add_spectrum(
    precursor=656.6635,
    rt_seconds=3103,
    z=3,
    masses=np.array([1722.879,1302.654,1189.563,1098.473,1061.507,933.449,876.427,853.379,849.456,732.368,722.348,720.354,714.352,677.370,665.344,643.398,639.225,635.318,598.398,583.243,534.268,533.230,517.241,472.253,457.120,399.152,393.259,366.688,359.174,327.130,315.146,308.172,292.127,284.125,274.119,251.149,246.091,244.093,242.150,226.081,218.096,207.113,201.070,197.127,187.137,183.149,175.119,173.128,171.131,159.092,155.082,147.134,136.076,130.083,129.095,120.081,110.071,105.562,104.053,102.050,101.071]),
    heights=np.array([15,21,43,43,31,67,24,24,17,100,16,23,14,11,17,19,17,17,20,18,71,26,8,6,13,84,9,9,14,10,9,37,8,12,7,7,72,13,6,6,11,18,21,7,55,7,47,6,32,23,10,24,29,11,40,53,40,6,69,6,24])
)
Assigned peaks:
  175.119 y1
  534.268 y4
  635.318 y5
  732.368 y6
  366.688 y6²⁺
  876.427 y8
  933.449 y9
  1061.507 y10
  1189.563 y11
  1302.654 y12
  720.354 y13²⁺
  1722.879 y16
  246.091 b2
  359.174 b3
  472.253 b4
  517.241 y4-NH3
  714.352 y6-H2O
  218.096 a2
  242.150 internal LQ
  251.149 internal HL
  308.172 internal LGH
  101.071 immonium Q
  104.053 immonium M
  110.071 immonium H
  120.081 immonium F
Shortlist:
* MNILGHLQQGGSPTPFDR: 99%
Theoretical neutral mass: 1966.9683 Da | Error: +0.2 ppm | Backbone bonds with an ion: 13 of 17 | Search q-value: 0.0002

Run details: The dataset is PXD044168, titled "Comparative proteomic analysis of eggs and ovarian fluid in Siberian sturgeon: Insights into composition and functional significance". The sample originates from Acipenser baerii. The digesting enzyme was trypsin. For these measurements the instrument was Orbitrap Exploris 480.